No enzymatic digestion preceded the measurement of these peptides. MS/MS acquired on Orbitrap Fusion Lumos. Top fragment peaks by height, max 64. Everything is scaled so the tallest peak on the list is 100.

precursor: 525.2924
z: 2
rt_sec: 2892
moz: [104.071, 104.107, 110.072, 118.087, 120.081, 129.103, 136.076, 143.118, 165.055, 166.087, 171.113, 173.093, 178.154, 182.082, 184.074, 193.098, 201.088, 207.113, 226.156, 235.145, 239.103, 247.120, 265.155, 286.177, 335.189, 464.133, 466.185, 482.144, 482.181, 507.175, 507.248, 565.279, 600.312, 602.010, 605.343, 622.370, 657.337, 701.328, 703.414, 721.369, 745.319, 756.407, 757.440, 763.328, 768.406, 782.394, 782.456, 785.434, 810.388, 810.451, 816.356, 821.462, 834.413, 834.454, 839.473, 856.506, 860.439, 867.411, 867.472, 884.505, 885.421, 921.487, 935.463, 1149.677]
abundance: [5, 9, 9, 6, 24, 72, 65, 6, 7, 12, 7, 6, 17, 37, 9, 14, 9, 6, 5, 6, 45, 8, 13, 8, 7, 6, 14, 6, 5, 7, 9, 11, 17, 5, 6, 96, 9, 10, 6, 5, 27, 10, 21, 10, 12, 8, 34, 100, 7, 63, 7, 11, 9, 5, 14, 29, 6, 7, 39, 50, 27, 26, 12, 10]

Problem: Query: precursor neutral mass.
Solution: That works out to 1048.570 Da: (m/z − 1.00728) × 2.

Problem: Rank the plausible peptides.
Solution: KSLGVHYVF - 0.99

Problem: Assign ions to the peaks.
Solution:
  785.434 b7
  622.370 b6
  136.076 Imm-Y
  884.505 b8
  867.472 b8-NH3
  856.506 a8
  921.487 y8
  120.081 Imm-F
  757.440 a7
  265.155 y2
  166.087 y1
  768.406 b7-NH3
  565.279 y4
  110.072 Imm-H
  171.113 LG internal
  605.343 b6-NH3
  143.118 LG-CO internal
  721.369 y6
  834.454 y7

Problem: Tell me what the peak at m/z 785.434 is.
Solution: m/z 785.434, ion b7, the first 7 residues (KSLGVHY), charge 1+.

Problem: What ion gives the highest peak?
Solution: m/z 785.434 is labelled b7, which refers to the first 7 residues (KSLGVHY), charge 1+.

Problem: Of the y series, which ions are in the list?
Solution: y1, y2, y4, y6, y7 and y8.